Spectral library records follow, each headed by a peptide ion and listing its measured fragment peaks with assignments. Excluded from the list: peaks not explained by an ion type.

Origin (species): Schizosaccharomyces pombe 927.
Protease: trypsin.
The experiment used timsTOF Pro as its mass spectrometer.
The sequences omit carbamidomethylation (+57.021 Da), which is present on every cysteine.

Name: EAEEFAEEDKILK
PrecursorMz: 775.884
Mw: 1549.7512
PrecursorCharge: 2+
m_z: [1203.620,1092.597,1075.578,946.524,945.524,874.501,745.443,677.285,676.345,675.846,667.336,659.261,616.404,588.224,502.216,501.373,477.199,459.178,441.163,431.177,406.163,330.127,312.116,302.134]
rel_int: [0.39,0.39,0.13,0.78,0.71,0.35,0.74,0.17,0.38,0.36,0.15,0.39,1.00,0.20,0.16,0.91,0.26,0.51,0.16,0.18,0.27,0.63,0.26,0.18]
label: ["y10-H2O","y9","y9-NH3","y8 isotope","y8","y7","y6","b6","y11++ isotope","y11++","y11-NH3++","b6-H2O","y5","b5-H2O","int EEDK","y4","int AEEF","b4","b4-H2O","a4","int EEF","b3","b3-H2O","a3"]
Est. probability: 99%

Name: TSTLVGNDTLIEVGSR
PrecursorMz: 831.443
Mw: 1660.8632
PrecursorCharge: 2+
m_z: [1259.663,1160.592,1103.571,874.503,822.933,728.389,660.367,547.281,541.301,502.283,484.279,474.294,418.235,403.217,385.209,375.224,319.169,314.205,301.158,290.133,272.122,215.140]
rel_int: [0.29,1.00,0.23,0.13,0.08,0.06,0.27,0.40,0.05,0.23,0.10,0.07,0.08,0.19,0.32,0.12,0.15,0.09,0.05,0.20,0.19,0.08]
label: ["y12","y11","y10","y8","parent-NH3++","y14-H2O++","y6","y5","b6-H2O","b5","b5-H2O","a5","y4","b4","b4-H2O","a4","y3","int TLV","y3-H2O","b3","b3-H2O","int TL"]
Est. probability: 99%